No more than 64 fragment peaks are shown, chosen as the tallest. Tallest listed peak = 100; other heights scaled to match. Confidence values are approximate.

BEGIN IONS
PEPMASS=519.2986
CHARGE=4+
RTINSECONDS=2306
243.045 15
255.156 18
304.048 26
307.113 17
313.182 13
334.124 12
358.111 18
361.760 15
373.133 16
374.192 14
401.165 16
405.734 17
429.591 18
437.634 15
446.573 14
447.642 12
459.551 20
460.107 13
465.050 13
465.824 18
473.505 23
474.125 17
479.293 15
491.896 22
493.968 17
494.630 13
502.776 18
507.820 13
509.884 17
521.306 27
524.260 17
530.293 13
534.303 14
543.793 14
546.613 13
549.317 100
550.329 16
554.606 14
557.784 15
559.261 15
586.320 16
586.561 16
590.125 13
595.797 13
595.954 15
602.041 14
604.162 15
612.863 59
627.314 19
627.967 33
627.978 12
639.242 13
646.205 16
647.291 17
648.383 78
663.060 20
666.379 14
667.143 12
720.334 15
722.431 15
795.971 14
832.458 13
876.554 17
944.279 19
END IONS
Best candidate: KVQPTHVIHLAAMVGGLFR (confidence 0.60); RAWGLRLGRGAGGGHRLARG (confidence 0.10)
The evidence is split between these peptides.
Observed mass: 2073.165 Da
What each peak is for the first candidate:
549.317,y5
648.383,y6 +V
586.320,y11(2+)
612.863,b11(2+)

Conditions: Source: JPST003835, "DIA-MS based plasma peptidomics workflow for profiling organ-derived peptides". Source species: Mus musculus. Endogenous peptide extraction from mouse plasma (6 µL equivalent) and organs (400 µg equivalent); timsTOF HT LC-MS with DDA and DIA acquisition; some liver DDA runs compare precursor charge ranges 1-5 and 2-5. Conditions of this sample: material: liver; extract: endogenous peptide extract. The peptides under study were measured in the absence of a protease digestion step. For these measurements the instrument was timsTOF HT.